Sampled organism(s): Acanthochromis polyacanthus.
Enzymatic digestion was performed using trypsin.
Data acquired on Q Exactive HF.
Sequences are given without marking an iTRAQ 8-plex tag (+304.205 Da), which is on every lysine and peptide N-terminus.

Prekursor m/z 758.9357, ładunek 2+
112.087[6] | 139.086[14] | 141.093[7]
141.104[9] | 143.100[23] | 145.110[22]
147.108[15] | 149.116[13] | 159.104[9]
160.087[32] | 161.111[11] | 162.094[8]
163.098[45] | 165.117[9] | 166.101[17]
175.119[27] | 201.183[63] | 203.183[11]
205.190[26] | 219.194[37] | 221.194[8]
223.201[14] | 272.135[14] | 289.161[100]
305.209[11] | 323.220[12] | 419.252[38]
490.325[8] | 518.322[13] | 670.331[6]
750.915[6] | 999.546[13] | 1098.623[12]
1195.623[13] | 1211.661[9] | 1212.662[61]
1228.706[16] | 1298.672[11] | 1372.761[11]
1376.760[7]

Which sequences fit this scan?
NVYKDNR
Match confidence: very high
Other possibilities: none found

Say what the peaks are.
y1 at 175.119 | y2 at 289.161 | y5 at 999.546 | y6 at 1098.623 | b1 at 419.252 | b2 at 518.322 | b5 at 1228.706 | y2-NH3 at 272.135 | a2 at 490.325 | immonium R-NH3 at 112.087 | cleaved tag at 305.209

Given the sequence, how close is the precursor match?
The calculated value is m/z 758.9382, and the resulting error is -3.3 ppm.

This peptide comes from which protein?
Interferon-induced GTP-binding protein Mx (A0A3Q1GSW4), residues 592 to 598 (other genes whose proteins hold it: 1).

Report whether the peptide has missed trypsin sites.
The peptide has 1, after K4.